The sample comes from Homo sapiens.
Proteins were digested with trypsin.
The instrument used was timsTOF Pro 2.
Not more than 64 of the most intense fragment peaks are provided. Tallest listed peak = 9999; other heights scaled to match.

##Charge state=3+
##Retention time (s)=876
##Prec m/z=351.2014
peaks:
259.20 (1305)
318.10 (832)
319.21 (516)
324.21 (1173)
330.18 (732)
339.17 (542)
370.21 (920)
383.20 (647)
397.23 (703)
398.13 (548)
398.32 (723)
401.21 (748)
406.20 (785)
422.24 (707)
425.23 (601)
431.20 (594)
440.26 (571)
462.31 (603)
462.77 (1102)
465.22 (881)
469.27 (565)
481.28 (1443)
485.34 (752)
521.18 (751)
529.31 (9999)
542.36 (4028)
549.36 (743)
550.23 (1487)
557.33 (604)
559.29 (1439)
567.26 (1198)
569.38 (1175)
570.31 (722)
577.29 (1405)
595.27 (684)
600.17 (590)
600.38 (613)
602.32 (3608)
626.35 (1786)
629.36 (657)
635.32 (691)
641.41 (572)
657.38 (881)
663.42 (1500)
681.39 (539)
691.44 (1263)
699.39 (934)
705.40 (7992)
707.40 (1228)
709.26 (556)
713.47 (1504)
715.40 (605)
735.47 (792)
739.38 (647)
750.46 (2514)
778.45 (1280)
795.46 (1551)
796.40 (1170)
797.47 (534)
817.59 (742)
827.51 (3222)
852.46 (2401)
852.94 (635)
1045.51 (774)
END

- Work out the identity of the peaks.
  485.34 y4, 542.36 y5, 705.40 y6, 852.46 y7, 567.26 b5, 330.18 b3-NH3, 550.23 b5-NH3, 319.21 a3

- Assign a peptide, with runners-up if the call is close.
  KAFM[+31.9898]GPLKK [highly likely]

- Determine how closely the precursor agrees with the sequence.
  Compared with the calculated m/z (351.2038), the error amounts to -6.8 ppm.

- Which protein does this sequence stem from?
  Large ribosomal subunit protein uL3 (RPL3, P39023), residues 386 to 394.